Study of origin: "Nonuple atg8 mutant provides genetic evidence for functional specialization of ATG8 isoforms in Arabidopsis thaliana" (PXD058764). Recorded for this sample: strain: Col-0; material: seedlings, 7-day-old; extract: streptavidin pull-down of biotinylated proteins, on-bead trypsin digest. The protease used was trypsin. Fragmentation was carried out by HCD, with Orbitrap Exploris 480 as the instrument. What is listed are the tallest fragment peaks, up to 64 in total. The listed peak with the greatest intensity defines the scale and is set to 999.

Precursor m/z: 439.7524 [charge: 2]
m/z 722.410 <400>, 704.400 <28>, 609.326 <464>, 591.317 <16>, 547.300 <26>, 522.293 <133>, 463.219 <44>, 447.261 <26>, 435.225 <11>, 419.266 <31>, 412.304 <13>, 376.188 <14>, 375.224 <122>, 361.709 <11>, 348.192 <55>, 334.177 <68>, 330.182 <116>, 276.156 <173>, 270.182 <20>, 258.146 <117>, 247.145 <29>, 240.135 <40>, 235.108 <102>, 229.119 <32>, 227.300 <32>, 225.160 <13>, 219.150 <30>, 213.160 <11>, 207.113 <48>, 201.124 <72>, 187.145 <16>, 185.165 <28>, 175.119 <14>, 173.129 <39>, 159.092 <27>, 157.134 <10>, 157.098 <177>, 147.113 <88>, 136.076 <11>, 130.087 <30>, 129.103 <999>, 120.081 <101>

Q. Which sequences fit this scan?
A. GVISFVEK
Probability: 99%

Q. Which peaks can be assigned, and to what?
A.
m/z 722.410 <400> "y6", 704.400 <28> "y6-H2O", 609.326 <464> "y5", 591.317 <16> "y5-H2O", 547.300 <26> "?", 522.293 <133> "y4", 463.219 <44> "int. SFVE", 447.261 <26> "int. VISF", 435.225 <11> "?", 419.266 <31> "?", 412.304 <13> "?", 376.188 <14> "int. FVE", 375.224 <122> "y3", 361.709 <11> "y6++", 348.192 <55> "int. ISF", 334.177 <68> "int. SFV", 330.182 <116> "int. ISF-H2O", 276.156 <173> "y2", 270.182 <20> "b3", 258.146 <117> "y2-H2O", 247.145 <29> "int. FV", 240.135 <40> "?", 235.108 <102> "int. SF", 229.119 <32> "int. VE", 227.300 <32> "?", 225.160 <13> "?", 219.150 <30> "int. FV-CO", 213.160 <11> "int. VI", 207.113 <48> "int. SF-CO", 201.124 <72> "int. IS", 187.145 <16> "?", 185.165 <28> "int. VI-CO", 175.119 <14> "?", 173.129 <39> "int. IS-CO", 159.092 <27> "?", 157.134 <10> "?", 157.098 <177> "b2", 147.113 <88> "y1", 136.076 <11> "?", 130.087 <30> "y1-NH3", 129.103 <999> "a2", 120.081 <101> "imm F"